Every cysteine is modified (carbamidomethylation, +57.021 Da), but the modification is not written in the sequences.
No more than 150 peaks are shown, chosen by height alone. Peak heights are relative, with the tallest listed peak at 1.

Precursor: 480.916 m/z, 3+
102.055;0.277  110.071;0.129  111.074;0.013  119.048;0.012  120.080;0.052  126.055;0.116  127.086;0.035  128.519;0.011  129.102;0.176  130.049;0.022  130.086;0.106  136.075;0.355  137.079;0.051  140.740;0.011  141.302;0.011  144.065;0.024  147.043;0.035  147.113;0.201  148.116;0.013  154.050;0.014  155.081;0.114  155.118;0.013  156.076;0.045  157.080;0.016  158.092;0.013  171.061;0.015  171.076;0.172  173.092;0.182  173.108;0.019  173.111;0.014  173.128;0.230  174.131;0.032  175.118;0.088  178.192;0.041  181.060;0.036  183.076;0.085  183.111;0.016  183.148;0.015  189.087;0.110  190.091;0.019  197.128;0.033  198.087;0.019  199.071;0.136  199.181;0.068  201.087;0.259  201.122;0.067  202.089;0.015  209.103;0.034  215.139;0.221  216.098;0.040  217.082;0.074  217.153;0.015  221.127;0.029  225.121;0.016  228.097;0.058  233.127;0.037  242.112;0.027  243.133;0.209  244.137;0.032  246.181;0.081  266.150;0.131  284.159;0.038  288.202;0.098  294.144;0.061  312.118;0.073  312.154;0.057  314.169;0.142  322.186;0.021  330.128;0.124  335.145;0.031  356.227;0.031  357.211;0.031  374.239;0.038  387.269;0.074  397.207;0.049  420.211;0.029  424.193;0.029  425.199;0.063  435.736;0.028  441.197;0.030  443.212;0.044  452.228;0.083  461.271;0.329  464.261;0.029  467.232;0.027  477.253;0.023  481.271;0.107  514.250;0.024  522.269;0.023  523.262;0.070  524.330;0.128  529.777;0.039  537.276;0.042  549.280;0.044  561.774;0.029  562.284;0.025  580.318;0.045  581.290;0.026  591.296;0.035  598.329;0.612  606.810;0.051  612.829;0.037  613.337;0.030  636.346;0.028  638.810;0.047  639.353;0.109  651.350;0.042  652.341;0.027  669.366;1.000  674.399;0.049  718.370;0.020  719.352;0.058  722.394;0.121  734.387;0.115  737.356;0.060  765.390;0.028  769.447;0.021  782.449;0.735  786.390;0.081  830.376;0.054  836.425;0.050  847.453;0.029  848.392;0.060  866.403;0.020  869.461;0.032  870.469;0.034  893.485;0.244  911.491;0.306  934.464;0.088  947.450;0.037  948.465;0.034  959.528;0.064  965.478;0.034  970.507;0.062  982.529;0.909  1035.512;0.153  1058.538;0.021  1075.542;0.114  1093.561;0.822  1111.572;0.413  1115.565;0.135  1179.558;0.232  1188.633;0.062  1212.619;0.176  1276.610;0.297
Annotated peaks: 147.113 (y1 +K), 246.181 (y2 +V), 374.239 (y3 +Q), 461.271 (y4 +S), 598.329 (y5 +H), 669.366 (y6 +A), 782.449 (y7 +I), 911.491 (y8 +E), 982.529 (y9 +A), 1111.572 (y10 +E), 612.829 (y11²⁺ +L), 217.082 (b2 +ES), 129.102 (y1-H2O), 130.086 (y1-NH3), 356.227 (y3-H2O), 357.211 (y3-NH3), 580.318 (y5-H2O), 651.350 (y6-H2O), 652.341 (y6-NH3), 893.485 (y8-H2O), 1093.561 (y10-H2O), 199.071 (b2-H2O), 312.154 (b3-H2O), 441.197 (b4-H2O), 1276.610 (b12-H2O), 638.810 (b12-H2O²⁺), 102.055 (a1), 189.087 (a2), 173.092 (internal EA-CO), 173.128 (internal SL-CO), 183.076 (internal EA-H2O), 183.111 (internal SL-H2O), 198.087 (internal SQ-H2O), 201.087 (internal EA), 201.122 (internal SL), 209.103 (internal AH), 215.139 (internal LE-CO), 216.098 (internal SQ), 225.121 (internal LE-H2O), 243.133 (internal LE), 312.118 (internal EAE-H2O), 314.169 (internal LEA), 322.186 (internal IAH), 330.128 (internal EAE), 424.193 (internal AHSQ), 443.212 (internal LEAE), 452.228 (internal HSQV), 110.071 (immonium H), 111.074 (immonium H iso1), 148.116 (y1 iso1), 174.131 (internal SL-CO iso1), 190.091 (a2 iso1), 202.089 (internal EA iso1), 244.137 (internal LE iso1)
Possible peptides:
* ESLEAEIAHSQVK 99%
Modified residues: none | Chemical formula: C61H101N17O23 | Theoretical neutral mass: 1439.7256 Da | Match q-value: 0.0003 | Observed mass: 1439.726 Da | Residues the ladder does not order: E1-S2

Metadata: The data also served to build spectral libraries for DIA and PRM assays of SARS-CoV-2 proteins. Digestion: trypsin. Mass spectrometer used: Orbitrap Fusion Lumos.